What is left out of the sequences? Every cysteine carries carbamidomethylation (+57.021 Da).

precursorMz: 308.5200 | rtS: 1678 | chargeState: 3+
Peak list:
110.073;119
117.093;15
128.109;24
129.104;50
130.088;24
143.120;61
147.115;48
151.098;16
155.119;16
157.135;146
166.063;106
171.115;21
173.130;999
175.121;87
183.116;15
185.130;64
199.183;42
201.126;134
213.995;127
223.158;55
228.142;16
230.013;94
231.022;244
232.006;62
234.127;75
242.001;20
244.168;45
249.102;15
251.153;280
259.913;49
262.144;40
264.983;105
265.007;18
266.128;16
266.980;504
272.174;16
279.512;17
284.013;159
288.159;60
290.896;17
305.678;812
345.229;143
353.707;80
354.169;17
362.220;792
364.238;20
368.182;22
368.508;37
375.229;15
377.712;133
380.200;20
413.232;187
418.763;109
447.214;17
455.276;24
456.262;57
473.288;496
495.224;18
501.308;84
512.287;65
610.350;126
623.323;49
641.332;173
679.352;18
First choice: SLIHQGIR, 0.99
Mods: none
Chemical formula: C40H70N14O11
Theoretical neutral mass: 922.5348 Da
Share of listed intensity explained: 59%
Bonds covered: 6 of 7
Precursor neutral mass: 922.538 Da
Interpreted peaks: immonium H (110.073) | internal GI-CO (143.120) | internal GI (171.115) | a2 (173.130) | y1 (175.121) | b2-H2O (183.116) | b2 (201.126) | internal IH-CO (223.158) | internal IH (251.153) | internal HQ (266.128) | y7+++ (279.512) | y5++ (305.678) | y3 (345.229) | y6-NH3++ (353.707) | y6++ (362.220) | internal LIH (364.238) | y7++ (418.763) | y4-H2O (455.276) | y4-NH3 (456.262) | y4 (473.288) | y5 (610.350)

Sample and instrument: Taxon: Homo sapiens. The spectra were recorded with HCD fragmentation.